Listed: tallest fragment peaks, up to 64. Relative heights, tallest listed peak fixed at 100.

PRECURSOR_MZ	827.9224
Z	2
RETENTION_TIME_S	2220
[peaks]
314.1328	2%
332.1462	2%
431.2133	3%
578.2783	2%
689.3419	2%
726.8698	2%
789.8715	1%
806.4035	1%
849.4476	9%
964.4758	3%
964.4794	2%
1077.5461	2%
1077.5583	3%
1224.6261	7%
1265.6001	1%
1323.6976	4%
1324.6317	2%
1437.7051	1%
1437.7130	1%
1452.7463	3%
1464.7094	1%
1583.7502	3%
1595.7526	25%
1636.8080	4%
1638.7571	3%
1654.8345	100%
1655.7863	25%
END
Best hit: TTEVFLDPNKFSEK
How sure: probable, 90%
Close rivals: none found
Mods: none
Formula: C75H115N17O25
Monoisotopic mass: 1653.8250 Da
Bonds covered: 6 of 13
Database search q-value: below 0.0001
Neutral mass: 1653.830 Da
Ions assigned: {"1654.8345": "parent", "849.4476": "y7", "1224.6261": "y10", "1323.6976": "y11", "964.4758": "y8", "1452.7463": "y12", "431.2133": "b4", "1077.5583": "y9", "314.1328": "b3-H2O", "726.8698": "y12 2+", "578.2783": "b5", "332.1462": "b3"}

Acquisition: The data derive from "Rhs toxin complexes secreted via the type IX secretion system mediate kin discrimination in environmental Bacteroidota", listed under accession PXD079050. Sample: Chryseobacterium nematophagum. Sample conditions: material: culture supernatant (secreted proteins); genotype: wild type; time: overnight culture; extract: TCA precipitation. The enzyme used for digestion was trypsin. The experiment used timsTOF HT as its mass spectrometer.